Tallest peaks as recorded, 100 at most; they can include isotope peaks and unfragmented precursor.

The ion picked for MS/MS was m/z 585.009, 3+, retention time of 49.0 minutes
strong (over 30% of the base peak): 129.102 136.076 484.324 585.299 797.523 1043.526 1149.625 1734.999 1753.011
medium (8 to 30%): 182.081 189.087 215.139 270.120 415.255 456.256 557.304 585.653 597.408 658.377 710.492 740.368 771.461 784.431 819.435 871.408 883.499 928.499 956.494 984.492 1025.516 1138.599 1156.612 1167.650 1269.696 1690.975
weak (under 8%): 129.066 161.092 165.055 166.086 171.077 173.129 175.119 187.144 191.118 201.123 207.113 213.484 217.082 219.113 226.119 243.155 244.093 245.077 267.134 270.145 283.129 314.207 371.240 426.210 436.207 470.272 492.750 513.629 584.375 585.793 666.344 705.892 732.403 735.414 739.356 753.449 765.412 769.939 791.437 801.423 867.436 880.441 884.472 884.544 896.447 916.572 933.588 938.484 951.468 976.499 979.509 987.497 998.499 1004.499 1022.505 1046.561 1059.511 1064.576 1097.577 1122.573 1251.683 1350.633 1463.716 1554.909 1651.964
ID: TPTRIYSHSLLPVLR
Match confidence: almost certain
Could also be: none close
Mods: none
Chemical formula: C80H133N23O21
Backbone bonds with an ion: 10 of 14
Protein's organism: Homo sapiens
Observed mass: 1752.005 Da
Peak assignments: 136.08 = immonium Y | 175.12 = y1 | 314.21 = internal SLL | 371.24 = internal TRI | 456.26 = b4 | 484.32 = y4 | 597.41 = y5 | 710.49 = y6 | 732.40 = b6 | 791.44 = a7 | 797.52 = y7 | 801.42 = b7-H2O | 819.44 = b7 | 916.57 = y8-H2O | 928.50 = a8 | 938.48 = b8-H2O | 956.49 = b8 | 1025.52 = b9-H2O | 1043.53 = b9 | 1138.60 = b10-H2O | 1156.61 = b10 | 1167.65 = y10-NH3 | 1251.68 = b11-H2O | 1269.70 = b11 | 1554.91 = y13 | 1651.96 = y14 | 1753.01 = p
Probably co-isolated: TDKTLVLLMGKEGVHGG, 3+, precursor 585.65. Ions: 217.08 = b2 | 270.12 = y3 | 426.21 = y5 | 658.38 = b6 | 740.37 = y8 | 771.46 = b7 | 871.41 = y9 | 884.54 = b8 | 984.49 = y10 | 1097.58 = y11

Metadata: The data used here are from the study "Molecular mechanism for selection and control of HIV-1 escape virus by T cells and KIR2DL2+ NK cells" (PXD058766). The study covers Homo sapiens and Human immunodeficiency virus 1. The sample: strain: CD4.221-C*12:02; material: B lymphoblastoid cells; treatment: HIV-1 NL4-3 PolV472A infection; genotype: virus Pol V472A mutant; time: 3 days post infection; extract: HLA class I peptides (W6/32 immunoprecipitation); fraction: odd fraction pool. Sample preparation did not include digestion with a protease. MS used: Q Exactive HF.